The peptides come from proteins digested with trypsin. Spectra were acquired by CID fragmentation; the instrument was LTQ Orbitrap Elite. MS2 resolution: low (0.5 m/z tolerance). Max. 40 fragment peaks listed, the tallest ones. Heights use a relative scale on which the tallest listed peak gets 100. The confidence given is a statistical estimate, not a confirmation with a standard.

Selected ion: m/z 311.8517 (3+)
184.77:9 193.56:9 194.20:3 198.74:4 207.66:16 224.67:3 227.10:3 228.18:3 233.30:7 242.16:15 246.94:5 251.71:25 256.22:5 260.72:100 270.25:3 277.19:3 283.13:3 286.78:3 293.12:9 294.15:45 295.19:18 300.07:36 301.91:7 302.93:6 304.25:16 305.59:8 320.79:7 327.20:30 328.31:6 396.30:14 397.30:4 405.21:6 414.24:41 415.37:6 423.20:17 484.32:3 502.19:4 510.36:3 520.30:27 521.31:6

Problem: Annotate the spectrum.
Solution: y2 294.15, y3 423.20, y4 520.30, y4++ 260.72, y5++ 304.25, b2 228.18, b3 327.20, b4 414.24, b4++ 207.66, b5++ 256.22, y3-H2O 405.21, y4-H2O++ 251.71, b4 isotope 415.37, y4 isotope 521.31

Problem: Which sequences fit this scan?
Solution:
- KVVSPEFK	firm, 99%

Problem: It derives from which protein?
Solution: Phosphoribosylformylglycinamidine synthase (purL, A0AAX3H3P0), residues 824 to 831 (other genes whose proteins hold it: 2).